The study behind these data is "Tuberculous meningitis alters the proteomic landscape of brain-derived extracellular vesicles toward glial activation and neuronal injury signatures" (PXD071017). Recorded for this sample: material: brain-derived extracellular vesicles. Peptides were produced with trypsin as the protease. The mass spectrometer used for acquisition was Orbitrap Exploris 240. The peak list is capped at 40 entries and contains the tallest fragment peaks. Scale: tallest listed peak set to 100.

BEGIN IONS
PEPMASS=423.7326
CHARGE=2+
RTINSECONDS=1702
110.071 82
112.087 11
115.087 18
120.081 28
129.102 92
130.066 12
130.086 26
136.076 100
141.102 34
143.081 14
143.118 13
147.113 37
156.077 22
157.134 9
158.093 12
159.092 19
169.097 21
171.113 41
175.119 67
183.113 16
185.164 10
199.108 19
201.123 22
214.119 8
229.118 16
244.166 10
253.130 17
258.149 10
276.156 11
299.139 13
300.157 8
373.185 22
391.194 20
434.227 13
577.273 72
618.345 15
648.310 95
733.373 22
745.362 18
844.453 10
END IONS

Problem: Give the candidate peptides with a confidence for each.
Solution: LDALSAEK
Confidence: 99%

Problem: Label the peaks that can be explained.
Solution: {"y1-H2O": 129.102, "y1": 147.113, "y1-NH3": 130.086, "y7": 733.373, "a2": 201.123, "b2": 229.118, "y6": 618.345, "y4": 434.227, "y2": 276.156, "b3": 300.157}
Probable second peptide in the scan: TPAWTDR, charge 2, m/z 423.71; its peaks: y1 175.119, b2 199.108, y3 391.194, y4 577.273, y5 648.310, y6 745.362